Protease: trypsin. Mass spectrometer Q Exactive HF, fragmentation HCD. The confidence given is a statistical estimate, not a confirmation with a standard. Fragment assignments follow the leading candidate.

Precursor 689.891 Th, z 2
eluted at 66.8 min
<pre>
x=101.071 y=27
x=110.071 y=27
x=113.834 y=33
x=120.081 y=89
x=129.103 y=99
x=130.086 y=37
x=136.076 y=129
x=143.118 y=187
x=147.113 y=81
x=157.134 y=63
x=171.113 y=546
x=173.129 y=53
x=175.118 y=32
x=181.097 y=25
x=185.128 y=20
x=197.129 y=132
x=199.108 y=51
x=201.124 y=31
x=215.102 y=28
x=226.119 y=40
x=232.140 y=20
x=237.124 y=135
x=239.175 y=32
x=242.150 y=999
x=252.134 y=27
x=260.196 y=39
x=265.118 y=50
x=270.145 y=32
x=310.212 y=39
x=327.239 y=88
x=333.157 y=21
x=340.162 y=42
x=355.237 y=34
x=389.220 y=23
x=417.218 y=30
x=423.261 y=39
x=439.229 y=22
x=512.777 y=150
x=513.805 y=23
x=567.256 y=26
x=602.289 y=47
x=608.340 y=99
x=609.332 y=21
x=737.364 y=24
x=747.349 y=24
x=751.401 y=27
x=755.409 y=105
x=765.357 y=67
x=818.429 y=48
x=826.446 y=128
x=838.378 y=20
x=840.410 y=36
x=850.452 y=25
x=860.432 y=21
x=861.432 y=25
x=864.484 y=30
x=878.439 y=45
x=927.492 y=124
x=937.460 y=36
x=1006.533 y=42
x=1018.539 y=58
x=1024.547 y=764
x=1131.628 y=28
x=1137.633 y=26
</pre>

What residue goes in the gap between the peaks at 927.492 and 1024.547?
They sit 97.055 apart, and that matches proline (P) (residue mass 97.053).

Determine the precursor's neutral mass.
Neutral mass: 1377.767 Da; formula: (m/z − 1.00728) × 2.

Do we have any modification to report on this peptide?
No reportable modification.

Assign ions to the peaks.
| m/z | ion |
|---|---|
| 147.113 | y1 |
| 260.196 | y2 |
| 423.261 | y3 |
| 608.340 | y5 |
| 755.409 | y6 |
| 826.446 | y7 |
| 927.492 | y8 |
| 1024.547 | y9 |
| 512.777 | y9^2 |
| 1137.633 | y10 |
| 171.113 | b2 |
| 242.150 | b3 |
| 355.237 | b4 |
| 129.103 | y1-H2O |
| 130.086 | y1-NH3 |
| 1006.533 | y9-H2O |
| 143.118 | a2 |
| 327.239 | a4 |
| 157.134 | internal-LA-CO |
| 181.097 | internal-PT-H2O |
| 185.128 | internal-LA |
| 199.108 | internal-PT |
| 252.134 | internal-PTA-H2O |
| 270.145 | internal-PTA |
| 333.157 | internal-FGQ |
| 602.289 | internal-PTAFGQ |
| 101.071 | imm. Q |
| 120.081 | imm. F |
| 136.076 | imm. Y |

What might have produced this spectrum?
GLALPTAFGQYLK, very high

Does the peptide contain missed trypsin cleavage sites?
None present.

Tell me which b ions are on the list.
b2, b3 and b4.

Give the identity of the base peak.
The signal at m/z 242.150 corresponds to b3, namely the first 3 residues (GLA), charge 1+.